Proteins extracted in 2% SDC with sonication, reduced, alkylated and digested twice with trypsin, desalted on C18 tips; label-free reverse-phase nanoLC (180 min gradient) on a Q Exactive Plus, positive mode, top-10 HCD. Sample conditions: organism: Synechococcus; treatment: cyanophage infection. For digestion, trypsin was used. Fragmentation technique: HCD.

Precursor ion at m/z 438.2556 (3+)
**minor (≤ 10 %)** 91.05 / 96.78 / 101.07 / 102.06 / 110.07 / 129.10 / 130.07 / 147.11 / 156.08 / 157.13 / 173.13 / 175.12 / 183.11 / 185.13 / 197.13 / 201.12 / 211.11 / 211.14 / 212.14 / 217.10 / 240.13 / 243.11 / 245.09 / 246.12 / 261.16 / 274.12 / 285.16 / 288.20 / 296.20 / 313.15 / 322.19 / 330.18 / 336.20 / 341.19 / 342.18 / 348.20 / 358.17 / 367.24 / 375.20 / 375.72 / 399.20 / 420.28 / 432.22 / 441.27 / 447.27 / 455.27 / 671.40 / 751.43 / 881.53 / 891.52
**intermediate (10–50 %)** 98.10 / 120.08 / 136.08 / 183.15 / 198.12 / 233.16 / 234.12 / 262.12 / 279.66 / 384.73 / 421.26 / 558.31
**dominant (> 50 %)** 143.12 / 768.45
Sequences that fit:
1) [Carbamidomethyl]-LNFIPIHVFR | 70%
2) none of these | 30%
Fragment ions: 143.12 [a1+], 768.45 [y6+], 384.73 [y6++], 558.31 [y4+], 234.12 [NF-CO internal], 279.66 [y4++], 120.08 [imm F], 262.12 [NF internal], 233.16 [FI-CO internal], 183.15 [IP-CO internal], 421.26 [y3+], 110.07 [imm H], 175.12 [y1+], 375.20 [NFI internal], 285.16 [b2+], 211.14 [IP internal], 441.27 [y7++], 671.40 [y5+], 322.19 [y2+], 432.22 [b3+], 881.53 [y7+], 336.20 [y5++], 348.20 [PIH internal], 751.43 [y6-NH3+], 261.16 [FI internal], 447.27 [PIHV internal]